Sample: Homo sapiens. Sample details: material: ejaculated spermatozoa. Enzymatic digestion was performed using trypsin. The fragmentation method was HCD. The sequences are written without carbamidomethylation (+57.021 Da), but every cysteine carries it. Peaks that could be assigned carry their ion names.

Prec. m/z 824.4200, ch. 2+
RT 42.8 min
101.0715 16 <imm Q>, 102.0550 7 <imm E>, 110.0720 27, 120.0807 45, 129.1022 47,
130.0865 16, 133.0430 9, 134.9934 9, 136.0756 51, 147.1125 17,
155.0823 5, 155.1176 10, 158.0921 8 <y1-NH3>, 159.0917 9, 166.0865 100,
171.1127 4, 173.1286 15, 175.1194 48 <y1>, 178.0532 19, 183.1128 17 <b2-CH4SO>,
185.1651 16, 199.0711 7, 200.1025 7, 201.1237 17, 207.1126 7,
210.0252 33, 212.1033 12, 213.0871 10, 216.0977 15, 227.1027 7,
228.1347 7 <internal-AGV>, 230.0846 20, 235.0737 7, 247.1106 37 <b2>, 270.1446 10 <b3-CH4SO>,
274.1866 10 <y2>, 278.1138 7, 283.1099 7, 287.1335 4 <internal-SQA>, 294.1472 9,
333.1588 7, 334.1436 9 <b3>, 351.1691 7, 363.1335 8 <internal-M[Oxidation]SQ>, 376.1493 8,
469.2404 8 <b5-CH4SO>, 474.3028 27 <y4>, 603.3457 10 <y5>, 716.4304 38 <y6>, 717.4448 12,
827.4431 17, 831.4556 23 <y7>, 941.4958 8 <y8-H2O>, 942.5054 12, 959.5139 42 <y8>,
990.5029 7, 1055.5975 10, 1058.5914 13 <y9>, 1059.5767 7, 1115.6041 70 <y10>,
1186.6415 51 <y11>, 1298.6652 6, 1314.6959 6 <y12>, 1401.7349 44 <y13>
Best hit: VM[Oxidation]SQAGVQDLESLVR
Confidence: 0.99
Also possible: none close
Chemical formula: C68H118N20O25S
Error: -2.6 ppm
Share of listed intensity explained: 44%
Cleavages seen: 12 of 14
From protein: Deleted in lung and esophageal cancer protein 1 (DLEC1, Q9Y238)
Location: 170-184
Measured neutral mass: 1646.825 Da
Order not fixed by the main ion series: V1-M2, S12-L13